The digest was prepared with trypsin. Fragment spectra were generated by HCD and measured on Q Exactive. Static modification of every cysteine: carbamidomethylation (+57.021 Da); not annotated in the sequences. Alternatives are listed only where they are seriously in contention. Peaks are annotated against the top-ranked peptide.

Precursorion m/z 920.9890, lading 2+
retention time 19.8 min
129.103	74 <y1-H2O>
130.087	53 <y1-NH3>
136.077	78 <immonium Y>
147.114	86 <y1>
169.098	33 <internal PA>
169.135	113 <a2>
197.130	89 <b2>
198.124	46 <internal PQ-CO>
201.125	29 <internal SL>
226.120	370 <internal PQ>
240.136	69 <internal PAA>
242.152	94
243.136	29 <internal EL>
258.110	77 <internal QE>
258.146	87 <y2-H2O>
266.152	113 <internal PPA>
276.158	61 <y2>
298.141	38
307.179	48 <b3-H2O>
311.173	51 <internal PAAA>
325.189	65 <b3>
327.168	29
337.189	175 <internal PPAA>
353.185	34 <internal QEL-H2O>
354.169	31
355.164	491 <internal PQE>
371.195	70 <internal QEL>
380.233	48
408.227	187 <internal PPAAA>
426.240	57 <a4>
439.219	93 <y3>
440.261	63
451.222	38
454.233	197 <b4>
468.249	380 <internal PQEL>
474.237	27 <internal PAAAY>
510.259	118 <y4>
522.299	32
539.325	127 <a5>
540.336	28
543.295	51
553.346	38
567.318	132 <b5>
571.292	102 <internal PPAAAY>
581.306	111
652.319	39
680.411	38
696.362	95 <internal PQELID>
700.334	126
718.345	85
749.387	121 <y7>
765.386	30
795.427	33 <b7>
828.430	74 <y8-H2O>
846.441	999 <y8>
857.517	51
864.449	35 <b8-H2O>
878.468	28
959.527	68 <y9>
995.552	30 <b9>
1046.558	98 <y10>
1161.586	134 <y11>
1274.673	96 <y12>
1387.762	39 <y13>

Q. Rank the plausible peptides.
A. VPQELIDSLPPAAAYEK - confident